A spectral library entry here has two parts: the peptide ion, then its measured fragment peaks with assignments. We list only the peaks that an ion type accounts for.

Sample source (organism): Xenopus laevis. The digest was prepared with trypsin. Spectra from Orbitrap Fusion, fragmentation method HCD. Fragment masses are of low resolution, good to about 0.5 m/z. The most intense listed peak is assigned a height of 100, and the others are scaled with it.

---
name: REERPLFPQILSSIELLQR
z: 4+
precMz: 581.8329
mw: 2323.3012
peakList:
  - [633.9, 100.0, "b10^2"]
  - [658.4, 56.5, "y5"]
  - [777.7, 51.4, "b13^2"]
  - [529.3, 39.5, "y4"]
  - [768.5, 38.0, "b13-18^2"]
  - [945.6, 34.4, "y8"]
  - [659.4, 29.6, "y5+i"]
  - [724.9, 26.6, "b12-18^2"]
  - [464.8, 26.0, "b7^2"]
  - [416.2, 25.9, "y3"]
  - [690.6, 25.4, "b11^2"]
  - [858.5, 21.4, "y7"]
  - [946.5, 20.3, "y8+i"]
  - [898.6, 18.3, "b15^2"]
  - [303.1, 17.5, "y2"]
  - [129.0, 14.8, "a1"]
  - [175.1, 11.7, "y1"]
  - [859.6, 10.7, "y7+i"]
  - [157.1, 8.4, "y1-18"]
  - [955.2, 6.5, "b16^2"]
Reliability: confident

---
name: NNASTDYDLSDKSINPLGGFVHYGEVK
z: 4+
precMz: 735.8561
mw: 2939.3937
peakList:
  - [1092.5, 100.0, "y10"]
  - [229.1, 87.9, "b2"]
  - [1093.4, 77.1, "y10+i"]
  - [652.0, 73.6, "y12^2"]
  - [212.0, 63.2, "b2-17"]
  - [300.1, 44.9, "b3"]
  - [732.3, 40.6, "y6"]
  - [1303.6, 32.3, "y12+i"]
  - [1302.6, 32.0, "y12"]
  - [974.3, 31.3, "y18^2"]
  - [129.1, 28.7, "y1-18"]
  - [246.1, 24.7, "y2"]
  - [546.9, 23.0, "y10^2"]
  - [595.3, 22.7, "y5"]
  - [1088.2, 22.6, "y20^2"]
  - [283.1, 22.5, "b3-17"]
  - [147.1, 21.7, "y1"]
  - [733.4, 21.5, "y6+i"]
  - [1035.5, 20.0, "y9"]
  - [136.1, 19.6, "imm Y"]
  - [873.2, 19.2, "y16^2"]
  - [201.2, 19.0, "a2"]
  - [831.4, 17.9, "y7"]
  - [1169.8, 13.7, "y21^2"]
  - [432.3, 13.0, "y4"]
  - [582.4, 12.4, "y16^3"]
  - [1205.6, 12.1, "y11"]
  - [809.4, 11.6, "y15^2"]
  - [596.4, 11.1, "y5+i"]
  - [832.3, 10.4, "y7+i"]
  - [518.5, 9.8, "y9^2"]
Reliability: confident

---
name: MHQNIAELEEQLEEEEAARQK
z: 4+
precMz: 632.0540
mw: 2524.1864
peakList:
  - [730.2, 100.0, "y12^2"]
  - [511.2, 81.7, "b4"]
  - [794.9, 81.1, "y13^2"]
  - [851.6, 71.0, "y14^2"]
  - [824.3, 68.7, "b7"]
  - [831.4, 59.6, "y7"]
  - [624.3, 52.8, "b5"]
  - [573.3, 50.7, "y5"]
  - [702.4, 49.5, "y6"]
  - [960.5, 48.7, "y8"]
  - [695.4, 45.0, "b6"]
  - [147.1, 42.2, "y1"]
  - [545.2, 40.0, "y9^2"]
  - [502.4, 40.0, "y4"]
  - [1089.4, 40.0, "y9"]
  - [348.4, 39.9, "b6^2"]
  - [1202.5, 39.1, "y10"]
  - [369.2, 37.0, "a3"]
  - [312.8, 34.1, "b5^2"]
  - [825.3, 32.6, "b7+i"]
  - [397.1, 29.5, "b3"]
  - [1090.5, 26.9, "y9+i"]
  - [469.7, 20.3, "b8^2"]
  - [1065.4, 14.5, "y18^2"]
Reliability: confident

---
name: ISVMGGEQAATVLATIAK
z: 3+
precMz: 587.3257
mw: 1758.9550
peakList:
  - [616.3, 100.0, "y6"]
  - [816.4, 84.3, "y8"]
  - [503.3, 63.5, "y5"]
  - [173.1, 55.0, "a2"]
  - [282.2, 55.0, "b3-18"]
  - [201.1, 49.6, "b2"]
  - [887.5, 48.2, "y9"]
  - [715.4, 47.2, "y7"]
  - [817.4, 43.7, "y8+i"]
  - [617.4, 40.2, "y6+i"]
  - [218.2, 36.1, "y2"]
  - [432.2, 32.8, "y4"]
  - [504.3, 26.6, "y5+i"]
  - [300.2, 24.8, "b3"]
  - [716.3, 23.2, "y7+i"]
  - [802.3, 22.9, "b8"]
  - [958.5, 22.6, "y10"]
  - [331.3, 22.0, "y3"]
  - [888.5, 20.5, "y9+i"]
  - [940.5, 18.6, "y10-18"]
  - [437.4, 16.4, "b9^2"]
  - [674.3, 14.2, "b7"]
  - [147.1, 13.5, "y1"]
  - [959.5, 13.1, "y10+i"]
  - [784.3, 12.4, "b8-18"]
  - [1069.6, 7.2, "y11-17"]
  - [1068.6, 5.9, "y11-18"]
  - [1086.7, 4.9, "y11"]
Reliability: confident